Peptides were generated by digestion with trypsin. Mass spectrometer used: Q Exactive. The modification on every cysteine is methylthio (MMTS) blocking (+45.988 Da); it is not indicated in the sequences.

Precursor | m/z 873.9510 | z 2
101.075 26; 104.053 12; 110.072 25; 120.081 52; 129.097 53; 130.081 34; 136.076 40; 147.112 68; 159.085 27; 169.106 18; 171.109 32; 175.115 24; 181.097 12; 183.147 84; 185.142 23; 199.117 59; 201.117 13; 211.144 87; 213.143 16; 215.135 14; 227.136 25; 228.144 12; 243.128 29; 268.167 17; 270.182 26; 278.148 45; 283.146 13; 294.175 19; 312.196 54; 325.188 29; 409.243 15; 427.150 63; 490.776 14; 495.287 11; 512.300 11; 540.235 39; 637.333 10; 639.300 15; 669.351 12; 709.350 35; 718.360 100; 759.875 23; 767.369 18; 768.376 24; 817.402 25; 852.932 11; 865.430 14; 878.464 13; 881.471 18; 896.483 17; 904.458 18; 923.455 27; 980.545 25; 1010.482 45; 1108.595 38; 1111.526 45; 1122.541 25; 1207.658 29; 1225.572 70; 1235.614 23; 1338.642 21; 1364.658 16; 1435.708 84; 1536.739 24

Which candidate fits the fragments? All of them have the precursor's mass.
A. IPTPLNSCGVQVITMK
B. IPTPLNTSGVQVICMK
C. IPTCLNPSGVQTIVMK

B.

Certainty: 99%
Explained peaks: [(147.112, "y1"), (427.150, "y3"), (540.235, "y4"), (639.300, "y5"), (767.369, "y6"), (923.455, "y8"), (1010.482, "y9"), (1111.526, "y10"), (1225.572, "y11"), (1338.642, "y12"), (1435.708, "y13"), (718.360, "y13^2"), (1536.739, "y14"), (817.402, "y15^2"), (211.144, "b2"), (312.196, "b3"), (409.243, "b4"), (881.471, "b9"), (980.545, "b10"), (1108.595, "b11"), (1207.658, "b12"), (709.350, "y13-18^2"), (759.875, "y14-18^2"), (183.147, "a2"), (865.430, "precursor-17^2"), (325.188, "int. PLN"), (104.053, "immonium M")]